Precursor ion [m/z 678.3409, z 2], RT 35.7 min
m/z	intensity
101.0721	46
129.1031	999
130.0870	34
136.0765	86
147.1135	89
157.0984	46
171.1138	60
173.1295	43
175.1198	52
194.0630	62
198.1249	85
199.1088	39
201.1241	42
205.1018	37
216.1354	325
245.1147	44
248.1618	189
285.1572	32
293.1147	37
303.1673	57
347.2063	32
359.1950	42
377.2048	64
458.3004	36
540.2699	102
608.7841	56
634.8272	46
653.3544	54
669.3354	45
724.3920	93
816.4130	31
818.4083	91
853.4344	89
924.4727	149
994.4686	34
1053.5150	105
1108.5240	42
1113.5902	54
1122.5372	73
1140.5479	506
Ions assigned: 147.1135 [y1], 248.1618 [y2], 377.2048 [y3], 540.2699 [y4], 653.3544 [y5], 724.3920 [y6], 853.4344 [y7], 924.4727 [y8], 1053.5150 [y9], 1140.5479 [y10], 634.8272 [y11^2], 216.1354 [b2], 303.1673 [b3], 816.4130 [b8], 1108.5240 [b10], 129.1031 [y1-H2O], 130.0870 [y1-NH3], 359.1950 [y3-H2O], 1122.5372 [y10-H2O], 198.1249 [b2-H2O], 199.1088 [b2-NH3], 285.1572 [b3-H2O], 669.3354 [prec-H2O^2], 293.1147 [internal YQ[Deamidated]], 136.0765 [Y immonium]
Sequence: SKSEAEALYQ[Deamidated]TK (confidence 99%)
Modifications: deamidation on Q10 | Chemical formula: C58H94N14O23 | Matched intensity: 82% | Backbone bonds with an ion: 11 of 11 | Source protein: Keratin, type II cytoskeletal 2 oral (KRT76, Q01546) | Residues: 368-379 | Neutral mass: 1354.667 Da

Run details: The sample was obtained from Homo sapiens. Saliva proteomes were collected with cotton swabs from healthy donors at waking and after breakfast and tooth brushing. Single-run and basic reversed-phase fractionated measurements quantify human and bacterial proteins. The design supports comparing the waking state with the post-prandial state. Conditions of this sample: material: saliva; clinical group: healthy. enzyme=trypsin. Ions fragmented via HCD.